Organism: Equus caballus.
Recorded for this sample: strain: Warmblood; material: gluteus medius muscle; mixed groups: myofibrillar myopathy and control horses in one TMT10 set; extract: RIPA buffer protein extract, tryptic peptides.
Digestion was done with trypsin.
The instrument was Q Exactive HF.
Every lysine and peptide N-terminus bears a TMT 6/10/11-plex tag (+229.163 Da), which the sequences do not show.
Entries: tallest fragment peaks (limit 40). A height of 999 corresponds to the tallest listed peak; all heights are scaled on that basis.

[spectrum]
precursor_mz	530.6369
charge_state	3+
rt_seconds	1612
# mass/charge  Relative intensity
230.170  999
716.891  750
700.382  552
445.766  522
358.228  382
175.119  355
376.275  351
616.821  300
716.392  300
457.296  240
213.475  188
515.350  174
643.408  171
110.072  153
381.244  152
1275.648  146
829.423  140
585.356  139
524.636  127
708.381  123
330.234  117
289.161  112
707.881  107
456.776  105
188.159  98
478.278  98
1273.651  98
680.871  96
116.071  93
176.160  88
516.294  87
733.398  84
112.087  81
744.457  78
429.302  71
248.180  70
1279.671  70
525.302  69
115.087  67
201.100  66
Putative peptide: QVQDETQRK [99%]
Precursor mass error: -3.1 ppm; Bonds covered: 6 of 8; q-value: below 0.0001; Stretches of unproven order: T6-R8
Annotated peaks: 230.170 tag ion; 700.382 b4+; 445.766 y5++; 358.228 b1+; 376.275 y1+; 457.296 b2+; 515.350 y2-NH3+; 643.408 y3-NH3+; 381.244 y4++; 829.423 b5+; 585.356 b3+; 524.636 parent-H2O+++; 330.234 a1+; 112.087 immonium R-NH3; 744.457 y4-NH3+; 429.302 a2+